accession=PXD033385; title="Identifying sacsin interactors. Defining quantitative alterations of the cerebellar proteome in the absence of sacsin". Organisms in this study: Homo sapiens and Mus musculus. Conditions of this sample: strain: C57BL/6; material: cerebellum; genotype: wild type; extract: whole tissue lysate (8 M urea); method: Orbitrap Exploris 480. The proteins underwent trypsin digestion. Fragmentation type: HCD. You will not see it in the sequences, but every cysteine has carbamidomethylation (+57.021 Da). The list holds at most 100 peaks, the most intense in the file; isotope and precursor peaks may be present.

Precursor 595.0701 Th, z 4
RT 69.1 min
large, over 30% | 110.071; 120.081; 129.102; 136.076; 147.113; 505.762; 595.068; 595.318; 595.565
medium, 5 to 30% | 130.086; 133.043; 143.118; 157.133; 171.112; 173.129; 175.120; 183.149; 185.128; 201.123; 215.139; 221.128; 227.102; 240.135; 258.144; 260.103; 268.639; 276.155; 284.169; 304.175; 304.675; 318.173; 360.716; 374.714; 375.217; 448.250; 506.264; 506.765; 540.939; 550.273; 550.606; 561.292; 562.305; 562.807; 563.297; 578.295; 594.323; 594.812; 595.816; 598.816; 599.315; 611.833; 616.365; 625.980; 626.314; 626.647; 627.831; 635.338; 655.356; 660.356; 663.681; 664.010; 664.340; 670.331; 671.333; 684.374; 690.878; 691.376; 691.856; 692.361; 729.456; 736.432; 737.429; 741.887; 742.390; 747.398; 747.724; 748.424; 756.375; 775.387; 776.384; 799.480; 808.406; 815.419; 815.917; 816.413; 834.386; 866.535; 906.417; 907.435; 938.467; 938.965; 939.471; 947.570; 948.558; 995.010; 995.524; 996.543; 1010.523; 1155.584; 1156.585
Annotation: 147.113 (y1), 276.155 (y2), 616.365 (y5), 729.456 (y6), 1155.584 (y9), 578.295 (y9²⁺), 627.831 (y10²⁺), 684.374 (y11²⁺), 741.887 (y12²⁺), 815.419 (y13²⁺), 747.398 (y19³⁺), 268.639 (b5²⁺), 635.338 (b6), 318.173 (b6²⁺), 748.424 (b7), 374.714 (b7²⁺), 448.250 (b8²⁺), 1010.523 (b9), 505.762 (b9²⁺), 562.305 (b10²⁺), 611.833 (b11²⁺), 691.856 (b12²⁺), 756.375 (b13²⁺), 550.273 (b14³⁺), 938.467 (b16²⁺), 625.980 (b16³⁺), 995.010 (b17²⁺), 663.681 (b17³⁺), 129.102 (y1-H2O), 130.086 (y1-NH3), 258.144 (y2-H2O), 595.068 (p⁴⁺), 110.071 (Imm-H), 120.081 (Imm-F), 133.043 (Imm-C(cam)), 375.217 (b7²⁺ M+1), 506.264 (b9²⁺ M+1), 506.765 (b9²⁺ M+2), 550.606 (b14³⁺ M+1), 562.807 (b10²⁺ M+1), 595.318 (p⁴⁺ M+1), 595.565 (p⁴⁺ M+2), 595.816 (p⁴⁺ M+3), 626.314 (b16³⁺ M+1), 626.647 (b16³⁺ M+2), 664.010 (b17³⁺ M+1), 664.340 (b17³⁺ M+2), 692.361 (b12²⁺ M+1), 742.390 (y12²⁺ M+1), 815.917 (y13²⁺ M+1), 816.413 (y13²⁺ M+2), 938.965 (b16²⁺ M+1), 939.471 (b16²⁺ M+2), 1156.585 (y9 M+1)
Candidate peptides:
#1 HGRGQVLFDLVCEHLNLLEK (confidence 0.90)
Formula: C105H169N31O30S | Mass error: +5.9 ppm | Intensity explained: 68% | Cleavages seen: 16 of 19 | Measured neutral mass: 2376.251 Da | Stretches of unproven order: G2-Q5